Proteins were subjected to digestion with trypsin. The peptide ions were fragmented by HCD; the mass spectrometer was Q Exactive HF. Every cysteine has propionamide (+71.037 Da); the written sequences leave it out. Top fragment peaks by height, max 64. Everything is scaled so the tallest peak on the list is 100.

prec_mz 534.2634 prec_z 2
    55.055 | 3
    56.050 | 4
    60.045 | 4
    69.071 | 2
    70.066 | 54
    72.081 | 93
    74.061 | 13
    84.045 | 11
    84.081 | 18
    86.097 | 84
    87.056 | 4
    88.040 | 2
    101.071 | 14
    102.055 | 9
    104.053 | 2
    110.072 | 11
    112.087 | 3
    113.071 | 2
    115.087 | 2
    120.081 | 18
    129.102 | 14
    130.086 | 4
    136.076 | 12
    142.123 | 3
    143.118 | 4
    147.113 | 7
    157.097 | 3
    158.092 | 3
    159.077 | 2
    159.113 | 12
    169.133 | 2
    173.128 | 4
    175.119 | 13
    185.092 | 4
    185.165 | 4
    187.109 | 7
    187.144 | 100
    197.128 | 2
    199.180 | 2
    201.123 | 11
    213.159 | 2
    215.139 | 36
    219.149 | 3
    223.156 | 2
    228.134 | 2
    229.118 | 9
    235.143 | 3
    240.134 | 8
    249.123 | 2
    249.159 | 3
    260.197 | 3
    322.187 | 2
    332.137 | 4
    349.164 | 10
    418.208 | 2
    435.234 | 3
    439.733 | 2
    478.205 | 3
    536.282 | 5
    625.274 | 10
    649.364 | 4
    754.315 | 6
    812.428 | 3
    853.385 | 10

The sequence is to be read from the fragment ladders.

The precursor at m/z 534.2634, charge 2+, has a neutral mass of 1066.512 Da.

y series (read from the C-terminus; start 19.018, water plus a proton):
y1 175.119: +156.101 = R
y2 349.164: +174.045 = C(+71.04)
y3 478.205: +129.041 = E
y4 625.274: +147.069 = F
y5 754.315: +129.041 = E
y6 853.385: +99.070 = V
End of the y ladder to MH+: 214.13 = a mass that would fit L/I + T

What the steps support is [214.13 Da]VEFECR; they leave the rest open.

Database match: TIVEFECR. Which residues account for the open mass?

The gap of 214.13 is TI, calculated 214.132.
Calculated mass 1066.512 Da; observed 1066.512 Da.

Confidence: confident
Assigned peaks: y1 175.12; y2 349.16; y3 478.21; y4 625.27; y5 754.32; y6 853.39; b2 215.14; y1-NH3 158.09; y2-NH3 332.14; b2-H2O 197.13; a1 74.06; a2 187.14; int IV-CO 185.17; int VE-CO 201.12; int IV 213.16; int VE 229.12; Imm-V 72.08; Imm-E-H2O 84.05; Imm-L/I 86.10; Imm-E 102.06; Imm-R-NH3 112.09; Imm-F 120.08